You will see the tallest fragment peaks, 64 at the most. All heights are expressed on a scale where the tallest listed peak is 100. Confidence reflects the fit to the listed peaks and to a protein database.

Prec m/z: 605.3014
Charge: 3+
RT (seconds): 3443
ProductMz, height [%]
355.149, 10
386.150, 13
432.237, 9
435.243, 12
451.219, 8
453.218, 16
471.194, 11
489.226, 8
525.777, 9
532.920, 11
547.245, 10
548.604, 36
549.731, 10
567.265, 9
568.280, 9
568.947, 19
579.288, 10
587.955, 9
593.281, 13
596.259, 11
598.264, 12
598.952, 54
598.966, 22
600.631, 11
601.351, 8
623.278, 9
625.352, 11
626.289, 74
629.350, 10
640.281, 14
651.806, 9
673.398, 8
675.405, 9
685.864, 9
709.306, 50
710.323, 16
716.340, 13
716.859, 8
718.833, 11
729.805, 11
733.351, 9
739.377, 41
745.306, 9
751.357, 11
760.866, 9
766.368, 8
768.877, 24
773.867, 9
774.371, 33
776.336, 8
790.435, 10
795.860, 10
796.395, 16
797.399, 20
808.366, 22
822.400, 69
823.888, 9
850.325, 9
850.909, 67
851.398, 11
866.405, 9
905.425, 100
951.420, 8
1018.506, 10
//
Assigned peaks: 709.306 -> y5; 808.366 -> y6 +V; 905.425 -> y7 +P; 453.218 -> y7 2+; 1018.506 -> y8 +I; 773.867 -> y12 2+; 822.400 -> y13 2+ +P; 548.604 -> y13 3+; 850.909 -> y14 2+ +G; 796.395 -> b7; 626.289 -> internal PN(deam)YLH; 739.377 -> internal PN(deam)YLHI
Candidates:
1) LGPN(deam)YLHIPVNC(cam)PYR, moderate, 80%

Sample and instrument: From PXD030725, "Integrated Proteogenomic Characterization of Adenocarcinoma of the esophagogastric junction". Taxonomy: Homo sapiens. The proteins underwent trypsin digestion. Mass spectrometer: autoflex.